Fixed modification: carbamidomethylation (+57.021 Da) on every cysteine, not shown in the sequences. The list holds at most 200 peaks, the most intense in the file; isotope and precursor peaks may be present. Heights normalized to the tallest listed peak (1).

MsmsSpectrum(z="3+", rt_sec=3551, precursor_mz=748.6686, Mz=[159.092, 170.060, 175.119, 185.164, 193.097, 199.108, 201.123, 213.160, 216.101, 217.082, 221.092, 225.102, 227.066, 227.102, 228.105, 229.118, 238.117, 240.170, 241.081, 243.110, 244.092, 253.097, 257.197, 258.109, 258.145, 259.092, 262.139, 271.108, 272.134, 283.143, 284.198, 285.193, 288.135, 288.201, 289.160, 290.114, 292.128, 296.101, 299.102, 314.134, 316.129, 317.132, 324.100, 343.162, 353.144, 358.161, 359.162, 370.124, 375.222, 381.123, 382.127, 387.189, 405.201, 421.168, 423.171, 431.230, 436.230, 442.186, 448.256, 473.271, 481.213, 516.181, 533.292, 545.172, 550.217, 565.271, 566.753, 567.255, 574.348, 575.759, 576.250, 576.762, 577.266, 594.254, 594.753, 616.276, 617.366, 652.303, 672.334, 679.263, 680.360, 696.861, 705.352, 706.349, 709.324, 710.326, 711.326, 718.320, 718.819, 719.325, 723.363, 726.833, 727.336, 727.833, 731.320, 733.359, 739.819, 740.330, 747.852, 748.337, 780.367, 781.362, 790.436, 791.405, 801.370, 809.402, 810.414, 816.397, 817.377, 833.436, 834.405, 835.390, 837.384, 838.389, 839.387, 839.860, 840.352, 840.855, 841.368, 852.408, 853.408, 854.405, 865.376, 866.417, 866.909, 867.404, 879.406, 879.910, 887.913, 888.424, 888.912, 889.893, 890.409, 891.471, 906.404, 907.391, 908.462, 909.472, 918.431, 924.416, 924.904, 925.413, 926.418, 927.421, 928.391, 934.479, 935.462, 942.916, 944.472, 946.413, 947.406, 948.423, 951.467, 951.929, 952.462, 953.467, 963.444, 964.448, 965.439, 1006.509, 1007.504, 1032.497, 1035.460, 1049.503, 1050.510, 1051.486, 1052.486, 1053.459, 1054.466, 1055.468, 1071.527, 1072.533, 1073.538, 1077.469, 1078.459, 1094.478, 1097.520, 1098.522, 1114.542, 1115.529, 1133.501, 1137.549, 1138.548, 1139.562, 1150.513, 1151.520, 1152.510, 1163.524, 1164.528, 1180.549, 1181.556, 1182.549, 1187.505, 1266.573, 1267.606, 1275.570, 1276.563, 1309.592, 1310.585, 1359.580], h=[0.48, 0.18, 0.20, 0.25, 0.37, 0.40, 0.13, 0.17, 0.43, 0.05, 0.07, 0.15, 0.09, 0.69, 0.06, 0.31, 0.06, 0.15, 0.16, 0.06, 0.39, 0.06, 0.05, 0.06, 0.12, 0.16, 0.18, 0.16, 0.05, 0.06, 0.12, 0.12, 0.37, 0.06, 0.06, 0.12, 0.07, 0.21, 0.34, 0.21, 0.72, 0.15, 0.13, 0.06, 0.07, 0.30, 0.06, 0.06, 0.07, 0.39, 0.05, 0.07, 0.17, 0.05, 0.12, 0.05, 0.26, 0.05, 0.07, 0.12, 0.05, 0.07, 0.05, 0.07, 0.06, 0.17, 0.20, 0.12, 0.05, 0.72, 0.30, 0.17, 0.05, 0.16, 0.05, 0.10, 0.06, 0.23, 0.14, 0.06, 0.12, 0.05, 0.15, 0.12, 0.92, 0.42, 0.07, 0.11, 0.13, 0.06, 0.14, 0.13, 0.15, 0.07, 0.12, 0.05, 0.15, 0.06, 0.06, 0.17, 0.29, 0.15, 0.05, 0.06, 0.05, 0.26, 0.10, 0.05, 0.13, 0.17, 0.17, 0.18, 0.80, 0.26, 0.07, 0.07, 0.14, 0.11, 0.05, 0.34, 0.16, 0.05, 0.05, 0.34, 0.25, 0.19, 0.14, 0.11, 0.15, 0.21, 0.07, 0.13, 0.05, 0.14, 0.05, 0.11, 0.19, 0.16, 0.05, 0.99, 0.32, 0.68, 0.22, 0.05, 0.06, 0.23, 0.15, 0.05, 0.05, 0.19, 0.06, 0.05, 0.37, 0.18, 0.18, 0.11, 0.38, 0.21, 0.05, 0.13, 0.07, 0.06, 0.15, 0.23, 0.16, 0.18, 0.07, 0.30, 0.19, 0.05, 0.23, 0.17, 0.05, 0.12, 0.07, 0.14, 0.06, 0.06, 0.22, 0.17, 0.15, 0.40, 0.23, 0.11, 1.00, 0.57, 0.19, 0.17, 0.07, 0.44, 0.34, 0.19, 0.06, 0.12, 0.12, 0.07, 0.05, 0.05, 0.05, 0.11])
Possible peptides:
  (carb)-KIYQEEEMPESGAGSEFNR (very high)
Modified residues: carbamylation on the N-terminus | Molecular formula: C94H142N26O36S | Calculated mass: 2242.9801 Da | Species: Homo sapiens | Neutral mass: 2242.984 Da
Assigned peaks:
y1 +R	175.12
y2 +N	289.16
y3 +F	436.23
y4 +E	565.27
y4^2	283.14
y5 +S	652.30
y6 +G	709.32
y7 +A	780.37
y8 +G	837.38
y9 +S	924.42
y10 +E	1053.46
y11 +P	1150.51
y11^2	575.76
b2 +(carb)-KI	285.19
b3 +Y	448.26
b5 +QE	705.35
b6 +E	834.41
b7 +E	963.44
b8 +M	1094.48
b15^2	840.35
y2-17	272.13
y9-18	906.40
y9-17	907.39
y11-17	1133.50
y11-18^2	566.75
b3-17	431.23
b6-18	816.40
b6-17	817.38
b7-17	946.41
b8-17	1077.47
a2	257.20
PES internal	314.13
YQE internal	421.17
YQEE internal	550.22
y11-18^2 isotope	567.26
b5 isotope	706.35
y6 isotope	710.33
y6 2nd isotope	711.33
y8 isotope	838.39
y8 2nd isotope	839.39
b15^2 isotope	840.86
y9 isotope	925.41
y9 2nd isotope	926.42
y9 3rd isotope	927.42
b7 isotope	964.45
y10 isotope	1054.47
y10 2nd isotope	1055.47
y11 isotope	1151.52

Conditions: Species of origin: Homo sapiens. The sample: strain: LoVo. The protein sample was treated with trypsin for digestion. The fragments were produced by HCD.